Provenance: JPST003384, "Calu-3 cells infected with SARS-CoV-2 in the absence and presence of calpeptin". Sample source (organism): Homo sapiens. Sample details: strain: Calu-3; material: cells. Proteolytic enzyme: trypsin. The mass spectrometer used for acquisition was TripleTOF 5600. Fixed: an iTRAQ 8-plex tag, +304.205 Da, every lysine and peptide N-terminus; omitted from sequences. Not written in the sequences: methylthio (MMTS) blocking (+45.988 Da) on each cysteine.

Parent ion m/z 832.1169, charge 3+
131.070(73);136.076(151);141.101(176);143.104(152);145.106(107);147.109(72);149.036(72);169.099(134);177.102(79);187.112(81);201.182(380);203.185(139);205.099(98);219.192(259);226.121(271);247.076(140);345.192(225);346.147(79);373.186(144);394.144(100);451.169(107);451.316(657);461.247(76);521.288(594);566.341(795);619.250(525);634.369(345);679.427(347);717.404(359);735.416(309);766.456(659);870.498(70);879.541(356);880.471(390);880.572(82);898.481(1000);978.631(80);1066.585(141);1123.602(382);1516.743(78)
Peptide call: TDITYPAGFMDVISIDK (secure)
Molecular formula: C99[13C]14H180N24[15N]2O34S
Calculated monoisotopic mass: 2493.3286 Da
Mass error: +0.1 ppm
Explained intensity: 75%
Bond coverage: 12 of 16
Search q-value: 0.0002
Protein: Small ribosomal subunit protein eS4, X isoform (RPS4X, P62701)
Residues: 78-94
Order taken from the database: T1-D2, P6-A7, F9-D11
Assigned peaks: 136.076 Imm-Y, 177.102 internal-GF-CO, 205.099 internal-GF, 247.076 internal-MD, 373.186 internal-PAGF, 394.144 internal-FMD, 451.316 y1, 521.288 b2, 566.341 y2, 619.250 internal-PAGFMD, 634.369 b3, 679.427 y3, 717.404 b4-H2O, 735.416 b4, 766.456 y4, 879.541 y5, 880.471 y13++, 898.481 b5, 978.631 y6, 1066.585 b7, 1123.602 b8, 1516.743 b11